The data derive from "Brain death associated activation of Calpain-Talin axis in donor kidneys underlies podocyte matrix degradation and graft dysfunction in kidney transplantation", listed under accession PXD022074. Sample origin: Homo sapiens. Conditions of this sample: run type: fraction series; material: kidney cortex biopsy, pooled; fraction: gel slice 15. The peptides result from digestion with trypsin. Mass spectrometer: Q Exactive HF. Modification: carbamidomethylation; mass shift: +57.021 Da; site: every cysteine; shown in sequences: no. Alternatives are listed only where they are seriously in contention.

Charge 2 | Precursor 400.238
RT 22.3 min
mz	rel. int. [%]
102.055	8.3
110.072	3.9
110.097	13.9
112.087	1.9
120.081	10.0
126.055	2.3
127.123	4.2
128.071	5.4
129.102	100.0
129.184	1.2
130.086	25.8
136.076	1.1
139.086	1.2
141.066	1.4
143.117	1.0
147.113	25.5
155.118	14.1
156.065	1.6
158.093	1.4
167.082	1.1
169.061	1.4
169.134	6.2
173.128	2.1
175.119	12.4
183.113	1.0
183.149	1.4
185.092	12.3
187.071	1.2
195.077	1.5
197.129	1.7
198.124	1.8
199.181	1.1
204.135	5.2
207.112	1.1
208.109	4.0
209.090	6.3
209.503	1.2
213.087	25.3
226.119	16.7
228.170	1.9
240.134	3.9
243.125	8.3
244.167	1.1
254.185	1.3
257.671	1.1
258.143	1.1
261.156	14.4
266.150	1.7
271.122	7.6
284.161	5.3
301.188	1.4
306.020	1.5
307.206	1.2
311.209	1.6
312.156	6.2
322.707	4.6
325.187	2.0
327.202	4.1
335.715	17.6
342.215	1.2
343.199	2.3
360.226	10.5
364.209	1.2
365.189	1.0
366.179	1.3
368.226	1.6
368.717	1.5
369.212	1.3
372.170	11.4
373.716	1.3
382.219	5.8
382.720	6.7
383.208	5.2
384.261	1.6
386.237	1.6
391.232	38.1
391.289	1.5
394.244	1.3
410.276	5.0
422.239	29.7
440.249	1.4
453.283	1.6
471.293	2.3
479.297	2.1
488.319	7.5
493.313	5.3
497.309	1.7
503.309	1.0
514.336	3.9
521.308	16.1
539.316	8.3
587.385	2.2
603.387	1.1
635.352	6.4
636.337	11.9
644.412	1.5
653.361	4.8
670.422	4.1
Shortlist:
1. (+26.02)-EGVKVNK (prob. 80%)
Identified fragments: 129.102 -> y1-H2O; 391.232 -> precursor-H2O++; 422.239 -> b4-H2O; 130.086 -> y1-NH3; 147.113 -> y1; 213.087 -> b2; 521.308 -> b5-H2O; 261.156 -> y2; 185.092 -> a2; 636.337 -> b6-NH3; 360.226 -> y3; 102.055 -> E immonium; 539.316 -> b5; 488.319 -> y4; 635.352 -> b6-H2O; 312.156 -> b3; 128.071 -> a1; 284.161 -> a3; 653.361 -> b6; 322.707 -> y6++; 471.293 -> y4-NH3; 343.199 -> y3-NH3; 587.385 -> y5; 228.170 -> internal-VK; 156.065 -> b1; 384.261 -> internal-GVKV; 195.077 -> b2-H2O; 644.412 -> y6; 440.249 -> b4; 342.215 -> y3-H2O